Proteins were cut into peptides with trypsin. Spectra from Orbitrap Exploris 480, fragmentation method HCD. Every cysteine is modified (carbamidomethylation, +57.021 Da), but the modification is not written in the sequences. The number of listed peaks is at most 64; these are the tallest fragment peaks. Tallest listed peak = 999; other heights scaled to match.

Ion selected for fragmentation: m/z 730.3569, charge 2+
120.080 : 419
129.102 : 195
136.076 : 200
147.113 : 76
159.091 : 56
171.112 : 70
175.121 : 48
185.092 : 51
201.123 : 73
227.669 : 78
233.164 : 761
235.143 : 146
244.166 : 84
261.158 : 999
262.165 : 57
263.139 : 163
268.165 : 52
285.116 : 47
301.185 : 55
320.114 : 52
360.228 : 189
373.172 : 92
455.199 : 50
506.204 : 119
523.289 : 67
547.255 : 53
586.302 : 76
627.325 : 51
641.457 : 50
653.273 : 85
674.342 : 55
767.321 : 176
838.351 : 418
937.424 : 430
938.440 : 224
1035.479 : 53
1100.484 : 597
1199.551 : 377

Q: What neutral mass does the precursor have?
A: 1458.699 Da, found by subtracting 1.00728 from the m/z and multiplying the difference by 2.

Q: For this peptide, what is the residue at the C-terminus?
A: Aspartate, D.

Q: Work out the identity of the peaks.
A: y4 506.204; y5 +F 653.273; y6 +N 767.321; y7 +A 838.351; y8 +V 937.424; y9 +Y 1100.484; y10 +V 1199.551; b2 +FL 261.158; b3 +V 360.228; b4 +Y 523.289; y3-H2O 373.172; a2 233.164; VA internal 171.112; VY-CO internal 235.143; VY internal 263.139; F immonium 120.080; Y immonium 136.076

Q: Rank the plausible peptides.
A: FLVYVANFDEKD (confidence 0.99)

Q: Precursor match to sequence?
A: By calculation the m/z is 730.3588, which means an error of -2.6 ppm.

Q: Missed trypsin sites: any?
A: The sequence shows 1: after K11.